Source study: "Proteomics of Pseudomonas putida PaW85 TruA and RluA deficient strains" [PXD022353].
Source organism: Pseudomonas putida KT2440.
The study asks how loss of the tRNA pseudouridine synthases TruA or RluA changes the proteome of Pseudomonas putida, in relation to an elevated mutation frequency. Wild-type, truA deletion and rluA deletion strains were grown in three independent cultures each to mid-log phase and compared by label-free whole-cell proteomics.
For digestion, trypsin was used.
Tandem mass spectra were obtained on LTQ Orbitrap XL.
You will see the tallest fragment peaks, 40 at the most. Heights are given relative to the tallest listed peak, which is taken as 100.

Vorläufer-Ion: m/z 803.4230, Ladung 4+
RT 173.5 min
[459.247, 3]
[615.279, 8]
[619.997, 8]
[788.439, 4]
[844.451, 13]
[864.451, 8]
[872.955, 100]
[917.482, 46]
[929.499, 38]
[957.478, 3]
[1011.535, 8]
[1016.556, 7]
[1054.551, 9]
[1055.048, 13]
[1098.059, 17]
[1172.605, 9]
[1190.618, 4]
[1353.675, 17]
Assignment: VRLTNGFEVSSYIGGEGHNLQEHSVVLIR [90%]
Modifications: none
Elemental formula: C141H224N42O44
Calculated monoisotopic mass: 3209.6582 Da
Precursor mass error: +1.5 ppm
Organism: Pseudomonas putida
Residues the ladder does not order: V1-F7, G15-R29
Peak assignments: 844.451 -> y15(2+), 872.955 -> y16(2+), 929.499 -> y17(2+), 619.997 -> y17(3+), 1054.551 -> y19(2+), 1098.059 -> y20(2+), 788.439 -> b7, 917.482 -> b8, 459.247 -> b8(2+), 1016.556 -> b9, 1190.618 -> b11, 1353.675 -> b12, 864.451 -> y16-NH3(2+), 1172.605 -> b11-H2O, 1055.048 -> y19(2+) M+1